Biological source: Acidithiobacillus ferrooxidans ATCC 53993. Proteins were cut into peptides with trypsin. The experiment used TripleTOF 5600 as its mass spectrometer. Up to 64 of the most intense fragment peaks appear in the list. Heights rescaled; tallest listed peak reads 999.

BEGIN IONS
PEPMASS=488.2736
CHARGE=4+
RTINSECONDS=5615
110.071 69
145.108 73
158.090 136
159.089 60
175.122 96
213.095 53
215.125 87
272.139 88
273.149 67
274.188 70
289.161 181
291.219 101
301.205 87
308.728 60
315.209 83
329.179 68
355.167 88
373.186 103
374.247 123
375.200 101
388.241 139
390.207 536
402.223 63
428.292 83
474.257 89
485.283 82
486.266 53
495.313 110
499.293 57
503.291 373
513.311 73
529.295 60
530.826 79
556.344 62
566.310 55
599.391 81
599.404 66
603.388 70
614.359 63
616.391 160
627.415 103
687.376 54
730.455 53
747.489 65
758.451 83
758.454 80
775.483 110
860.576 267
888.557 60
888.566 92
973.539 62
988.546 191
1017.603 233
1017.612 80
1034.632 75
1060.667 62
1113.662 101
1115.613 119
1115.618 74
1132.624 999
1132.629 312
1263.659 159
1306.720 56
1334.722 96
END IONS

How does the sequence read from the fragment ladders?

Precursor neutral mass is 1949.065 Da (m/z 488.2736, charge state 4+).

For the y series, read from the C-terminus and start from water plus a proton (19.018):
y1 175.122: +156.104 = R
y? 289.161: +114.039 = a gap consistent with N, or G + G
y? 390.207: +101.046 = T
y? 503.291: +113.084 = L/I
Remainder from the last y ion to MH+: 1446.78 = residues not identified by this step

b series, reading in from the N-terminus, initial value a proton (1.007):
b1 301.205: +300.198 = R with the terminal +144.10
b? 775.483: +474.278 = residues not identified by this step
b? 888.566: +113.083 = L/I
b? 1017.612: +129.046 = E
b? 1132.629: +115.017 = D
b? 1263.659: +131.030 = M

The complement of y 503.291 lies 184.13 from b 1263.659: a gap that could be A + L/I

These singly charged ions give only part of the sequence: [iTRAQ4plex]-R{474.278}LEDM{184.13}LT{114.039}R. Read L as L or I.

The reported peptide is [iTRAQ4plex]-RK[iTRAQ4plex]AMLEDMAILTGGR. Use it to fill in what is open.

- K[iTRAQ4plex]AM: calculated 474.275, observed 474.278
- AI: calculated 184.121, observed 184.13
- GG: calculated 114.043, observed 114.039
The peptide's calculated mass is 1949.079 Da.

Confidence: confident, 99%
Ion assignments: intact tag (145.108), y1-NH3 (158.090), y1 (175.122), y3-NH3 (272.139), y3 (289.161), b1 (301.205), internal LTGG (329.179), y4-NH3 (373.186), b4^2+ (388.241), y4 (390.207), y5-H2O (485.283), y5-NH3 (486.266), y5 (503.291), b3-NH3 (627.415), a4 (747.489), b4-NH3 (758.454), b4 (775.483), a5 (860.576), b5 (888.566), b6 (1017.612), b7-NH3 (1115.613), b7 (1132.629), b8 (1263.659), a9 (1306.720), b9 (1334.722)